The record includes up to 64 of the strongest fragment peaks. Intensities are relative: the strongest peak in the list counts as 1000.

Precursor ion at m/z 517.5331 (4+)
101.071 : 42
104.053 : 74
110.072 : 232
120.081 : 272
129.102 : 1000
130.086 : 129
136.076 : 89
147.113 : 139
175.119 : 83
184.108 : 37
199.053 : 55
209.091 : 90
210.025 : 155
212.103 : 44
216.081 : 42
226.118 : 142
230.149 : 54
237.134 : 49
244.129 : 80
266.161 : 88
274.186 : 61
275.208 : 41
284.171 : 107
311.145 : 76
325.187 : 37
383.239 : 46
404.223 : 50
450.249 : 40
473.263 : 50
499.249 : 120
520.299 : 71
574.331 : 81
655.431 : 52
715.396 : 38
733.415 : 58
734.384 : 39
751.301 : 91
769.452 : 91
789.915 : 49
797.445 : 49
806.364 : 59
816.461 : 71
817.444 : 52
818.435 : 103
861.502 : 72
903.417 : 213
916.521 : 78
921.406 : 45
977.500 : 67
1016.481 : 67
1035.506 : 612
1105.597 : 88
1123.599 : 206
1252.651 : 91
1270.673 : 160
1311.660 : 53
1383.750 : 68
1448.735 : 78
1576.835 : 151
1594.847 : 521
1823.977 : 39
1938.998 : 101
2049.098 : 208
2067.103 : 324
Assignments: y1 (147.113), y2 (284.171), y3 (383.239), y4 (520.299), y6 (733.415), y7 (861.502), y9 (1123.599), y10 (1270.673), y11 (1383.750), y13 (1594.847), y15 (1823.977), b2 (244.129), b7 (797.445), b12 (1448.735), y1-H2O (129.102), y1-NH3 (130.086), y2-H2O (266.161), y9-H2O (1105.597), y10-H2O (1252.651), y13-H2O (1576.835), b2-H2O (226.118), a7 (769.452), p (2067.103), PNL internal (325.187), VHVH internal (473.263), immonium H (110.072), immonium F (120.081)
Proposed sequence: DKTKPNLFFDKNVHVHK (confidence 99%)
PTMs: none
Monoisotopic mass: 2066.1061 Da
Precursor mass error: -1.4 ppm
Explained intensity: 57%
Bonds covered: 12 of 16
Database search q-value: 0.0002
Protein: WH2 motif domain containing protein (ACA1_127630, L8GE17)
Position in protein: 261-277
Organism: Acanthamoeba castellanii

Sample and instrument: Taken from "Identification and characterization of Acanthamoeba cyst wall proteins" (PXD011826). Sample origin: Acanthamoeba castellanii str. Neff. The digestion used trypsin.